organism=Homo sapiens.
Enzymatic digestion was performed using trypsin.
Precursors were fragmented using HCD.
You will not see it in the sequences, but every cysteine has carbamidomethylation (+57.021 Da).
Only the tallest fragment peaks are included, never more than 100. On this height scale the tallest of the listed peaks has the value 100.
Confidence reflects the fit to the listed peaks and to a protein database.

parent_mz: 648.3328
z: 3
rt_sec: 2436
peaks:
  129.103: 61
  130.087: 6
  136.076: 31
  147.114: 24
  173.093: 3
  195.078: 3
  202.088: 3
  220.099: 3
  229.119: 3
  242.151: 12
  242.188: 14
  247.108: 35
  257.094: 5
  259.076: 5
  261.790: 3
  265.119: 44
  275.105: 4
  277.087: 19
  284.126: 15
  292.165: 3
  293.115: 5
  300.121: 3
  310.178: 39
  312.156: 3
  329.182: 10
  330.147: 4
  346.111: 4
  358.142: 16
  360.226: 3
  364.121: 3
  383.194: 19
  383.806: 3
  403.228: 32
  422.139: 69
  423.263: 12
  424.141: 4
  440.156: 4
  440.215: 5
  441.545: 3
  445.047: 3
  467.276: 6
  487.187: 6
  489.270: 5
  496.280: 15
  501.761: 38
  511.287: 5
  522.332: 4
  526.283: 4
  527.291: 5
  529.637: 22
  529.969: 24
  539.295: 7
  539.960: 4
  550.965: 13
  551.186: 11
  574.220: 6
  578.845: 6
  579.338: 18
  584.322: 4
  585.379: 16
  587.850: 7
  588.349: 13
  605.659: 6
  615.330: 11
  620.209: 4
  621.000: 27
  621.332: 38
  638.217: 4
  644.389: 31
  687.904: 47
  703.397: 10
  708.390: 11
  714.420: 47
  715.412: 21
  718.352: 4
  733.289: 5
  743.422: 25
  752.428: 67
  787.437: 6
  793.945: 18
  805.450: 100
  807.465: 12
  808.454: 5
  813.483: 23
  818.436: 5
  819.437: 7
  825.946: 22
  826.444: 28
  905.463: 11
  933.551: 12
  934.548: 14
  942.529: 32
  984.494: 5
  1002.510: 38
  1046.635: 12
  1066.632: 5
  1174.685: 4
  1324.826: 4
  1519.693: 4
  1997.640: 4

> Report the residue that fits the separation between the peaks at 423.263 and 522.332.
Gap of 99.069 observed, consistent with residue mass 99.068 for valine (V).

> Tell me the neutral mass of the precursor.
1941.977 Da, from (m/z − 1.00728) × 3.

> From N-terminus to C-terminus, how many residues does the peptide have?
It has 16 residues.

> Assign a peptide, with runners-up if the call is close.
EYM[+15.9949]ESLQLKPGEVIYK, high

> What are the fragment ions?
| m/z | ion |
|---|---|
| 129.103 | y1-H2O |
| 130.087 | y1-NH3 |
| 136.076 | imm(Y) |
| 147.114 | y1 |
| 229.119 | int. EV |
| 242.151 | int. LQ |
| 242.188 | int. LK |
| 259.076 | int. M[+15.9949]E-H2O |
| 265.119 | a2 |
| 275.105 | b2-H2O |
| 277.087 | int. M[+15.9949]E |
| 284.126 | int. PGE |
| 292.165 | y2-H2O |
| 293.115 | b2 |
| 310.178 | y2 |
| 329.182 | int. SLQ |
| 346.111 | int. M[+15.9949]ES-H2O |
| 364.121 | int. M[+15.9949]ES |
| 383.194 | int. PGEV |
| 403.228 | y7(2+) |
| 422.139 | b3-H2O |
| 423.263 | y3 |
| 440.156 | b3 |
| 467.276 | y8(2+) |
| 496.280 | int. PGEVI |
| 522.332 | y4 |
| 550.965 | y14(3+) |
| 551.186 | b4-H2O |
| 578.845 | y10-H2O(2+) |
| 579.338 | y10-NH3(2+) |
| 587.850 | y10(2+) |
| 638.217 | b5-H2O |
| 644.389 | y11(2+) |
| 687.904 | y12(2+) |
| 708.390 | y6 |
| 743.422 | y13-H2O(2+) |
| 752.428 | y13(2+) |
| 787.437 | y7-H2O |
| 793.945 | y14-CH4SO(2+) |
| 805.450 | y7 |
| 825.946 | y14(2+) |
| 826.444 | y14(2+) isotope |
| 933.551 | y8 |
| 934.548 | y8 isotope |
| 1046.635 | y9 |
| 1174.685 | y10 |